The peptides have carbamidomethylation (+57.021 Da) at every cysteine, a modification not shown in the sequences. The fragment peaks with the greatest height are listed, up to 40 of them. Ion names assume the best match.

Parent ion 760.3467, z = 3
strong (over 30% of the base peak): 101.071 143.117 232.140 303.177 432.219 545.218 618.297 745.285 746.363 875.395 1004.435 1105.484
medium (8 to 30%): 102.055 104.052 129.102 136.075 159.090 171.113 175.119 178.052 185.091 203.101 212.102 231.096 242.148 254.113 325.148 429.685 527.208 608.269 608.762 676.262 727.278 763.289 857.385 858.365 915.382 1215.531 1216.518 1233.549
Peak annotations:
Q immonium: 101.071
E immonium: 102.055
M immonium: 104.052
a2: 143.117
W immonium: 159.090
b2: 171.113
y1: 175.119
int(PS): 185.091
int(TE-28): 203.101
int(TE): 231.096
y2: 232.140
int(LQ): 242.148
y3: 303.177
y7-17(2+): 429.685
y4: 432.219
int(PSSASD): 545.218
y10-18(2+): 608.269
y10-17(2+): 608.762
y5: 618.297
y6: 746.363
y7-18: 857.385
y7-17: 858.365
y7: 875.395
b10-18: 915.382
y8: 1004.435
y9: 1105.484
y10-18: 1215.531
y10-17: 1216.518
y10: 1233.549
Call: GLPSSASDMSLQTEEQWEAGR, very high, 99%
Elemental formula: C94H147N27O37S
Matched intensity: 84%
Backbone bonds with an ion: 11 of 20
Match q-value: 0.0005
Neutral mass: 2278.018 Da
Residues the ladder does not order: G1-L2, P3-L11

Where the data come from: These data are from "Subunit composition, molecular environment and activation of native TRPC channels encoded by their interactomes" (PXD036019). The study's record names Mus musculus and Rattus norvegicus. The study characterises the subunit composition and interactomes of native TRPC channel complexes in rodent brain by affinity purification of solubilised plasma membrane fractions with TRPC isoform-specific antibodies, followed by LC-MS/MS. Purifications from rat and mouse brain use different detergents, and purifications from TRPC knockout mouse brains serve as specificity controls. Enzyme used for proteolysis: trypsin.